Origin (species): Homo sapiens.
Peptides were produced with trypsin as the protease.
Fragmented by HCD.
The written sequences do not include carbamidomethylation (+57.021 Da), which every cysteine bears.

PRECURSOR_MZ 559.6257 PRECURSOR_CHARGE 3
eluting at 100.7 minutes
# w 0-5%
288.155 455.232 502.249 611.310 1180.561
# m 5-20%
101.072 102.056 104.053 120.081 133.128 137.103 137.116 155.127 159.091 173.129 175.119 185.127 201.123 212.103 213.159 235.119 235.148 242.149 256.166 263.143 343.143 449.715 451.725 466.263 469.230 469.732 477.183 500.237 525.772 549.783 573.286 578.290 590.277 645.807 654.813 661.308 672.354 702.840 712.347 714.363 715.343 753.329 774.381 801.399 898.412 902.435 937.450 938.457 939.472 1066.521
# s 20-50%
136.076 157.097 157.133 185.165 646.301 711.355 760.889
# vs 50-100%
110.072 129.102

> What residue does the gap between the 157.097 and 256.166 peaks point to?
Peak-to-peak difference 99.069; matches valine (V), residue mass 99.068.

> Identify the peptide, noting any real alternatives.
{"[Carbamyl]-IVLQNGAHEVFNHR": 0.99}

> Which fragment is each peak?
Imm-Q 101.072; Imm-E 102.056; Imm-H 110.072; Imm-F 120.081; a_1 129.102; b_1 157.097; y_1 175.119; internal-VL-CO 185.165; internal-VL 213.159; internal-LQ 242.149; b_2 256.166; y_7^2+ 469.732; y_4 573.286; y_11-H2O^2+ 645.807; y_11-NH3^2+ 646.301; y_11^2+ 654.813; y_5 672.354; y_12-NH3^2+ 702.840; y_12^2+ 711.355; y_13^2+ 760.889; y_6 801.399; y_7 938.457; y_9 1066.521; y_10 1180.561

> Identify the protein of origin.
Quinone oxidoreductase (CRYZ, Q08257), residues 188 to 201.

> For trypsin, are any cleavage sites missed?
The peptide contains none.

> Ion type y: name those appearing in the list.
y1, y4, y5, y6, y7, y9, y10, y11, y12 and y13.